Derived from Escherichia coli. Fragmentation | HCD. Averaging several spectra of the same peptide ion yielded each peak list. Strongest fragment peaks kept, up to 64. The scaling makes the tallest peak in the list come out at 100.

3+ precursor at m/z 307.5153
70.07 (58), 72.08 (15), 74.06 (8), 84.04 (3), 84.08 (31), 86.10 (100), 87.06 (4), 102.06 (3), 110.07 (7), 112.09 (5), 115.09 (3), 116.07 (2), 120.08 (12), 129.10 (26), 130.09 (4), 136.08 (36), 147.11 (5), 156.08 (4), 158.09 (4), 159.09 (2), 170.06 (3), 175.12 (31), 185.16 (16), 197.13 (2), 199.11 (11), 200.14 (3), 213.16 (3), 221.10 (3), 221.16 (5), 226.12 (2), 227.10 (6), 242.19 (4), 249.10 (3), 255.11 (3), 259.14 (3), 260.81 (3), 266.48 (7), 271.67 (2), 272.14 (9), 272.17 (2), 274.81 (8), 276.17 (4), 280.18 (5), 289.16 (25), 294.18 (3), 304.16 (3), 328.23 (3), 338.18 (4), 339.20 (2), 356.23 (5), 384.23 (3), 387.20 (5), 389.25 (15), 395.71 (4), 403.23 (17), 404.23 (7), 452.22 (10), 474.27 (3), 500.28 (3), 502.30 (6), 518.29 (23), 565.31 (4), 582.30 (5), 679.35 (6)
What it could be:
  LKNLYNR - 99%
Mods: none | Theoretical neutral mass: 919.5240 Da | Intensity explained: 46% | Backbone bonds with an ion: 6 of 6 | Order not shown by the fragments: none
Annotated peaks: K-NH3 immonium 84.08, L/I immonium 86.10, N immonium 87.06, R-NH3 immonium 112.09, Y immonium 136.08, y1-NH3 158.09, y1 175.12, b2 242.19, y2-NH3 272.14, y2 289.16, a3 328.23, b3-NH3 339.20, b3 356.23, y6-NH3²⁺ 395.71, y6²⁺ 404.23, y3 452.22, y4 565.31, y5 679.35